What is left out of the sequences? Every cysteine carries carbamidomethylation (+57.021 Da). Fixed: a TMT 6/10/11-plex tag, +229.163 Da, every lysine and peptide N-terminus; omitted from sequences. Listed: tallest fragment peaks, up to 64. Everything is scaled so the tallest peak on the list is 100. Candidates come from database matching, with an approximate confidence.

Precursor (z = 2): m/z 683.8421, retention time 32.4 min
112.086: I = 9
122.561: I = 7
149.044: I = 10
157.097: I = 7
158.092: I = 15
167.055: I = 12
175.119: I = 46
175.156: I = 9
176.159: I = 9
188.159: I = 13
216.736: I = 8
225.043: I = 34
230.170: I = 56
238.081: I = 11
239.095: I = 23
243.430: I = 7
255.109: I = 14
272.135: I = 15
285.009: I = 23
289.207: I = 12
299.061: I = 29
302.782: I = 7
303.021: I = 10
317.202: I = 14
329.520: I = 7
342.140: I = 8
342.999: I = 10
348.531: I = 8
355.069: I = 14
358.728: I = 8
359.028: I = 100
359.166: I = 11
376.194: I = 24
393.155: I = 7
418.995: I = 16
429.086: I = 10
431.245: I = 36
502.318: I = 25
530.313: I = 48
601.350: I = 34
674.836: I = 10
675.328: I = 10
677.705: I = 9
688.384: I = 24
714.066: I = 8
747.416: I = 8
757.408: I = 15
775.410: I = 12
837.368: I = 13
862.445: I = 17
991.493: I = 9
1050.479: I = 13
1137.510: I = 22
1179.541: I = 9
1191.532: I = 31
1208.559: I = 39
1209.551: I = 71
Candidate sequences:
#1 SGGVASSSESNR, 0.99
Monoisotopic mass: 1365.6687 Da | Error: +0.7 ppm | Bonds covered: 9 of 11 | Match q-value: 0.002 | Protein match: Splicing factor 3A subunit 2 (SF3A2, Q15428) | Location: 13-24 | Measured neutral mass: 1365.670 Da
Fragment annotation: intact tag 230.170, b4 530.313, y1 175.119, b3 431.245, b5 601.350, a4 502.318, y3 376.194, b6 688.384, b8 862.445, y2-NH3 272.135, y1-NH3 158.092, b7-H2O 757.408, b1 317.202, y8 837.368, y11 1050.479, a1 289.207, b7 775.410, y3-NH3 359.166, prec-NH3^2+ 675.328, prec-H2O^2+ 674.836, b9 991.493, Imm-R-NH3 112.086, a7 747.416

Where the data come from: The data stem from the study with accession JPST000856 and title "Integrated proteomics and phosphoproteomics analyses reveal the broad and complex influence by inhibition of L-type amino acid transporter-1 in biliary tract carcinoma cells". This one is from Homo sapiens. Experimental condition: strain: KKU-213; material: biliary tract cancer cells; extract: whole proteome. Digestion of the proteins employed trypsin. The instrument was Q Exactive.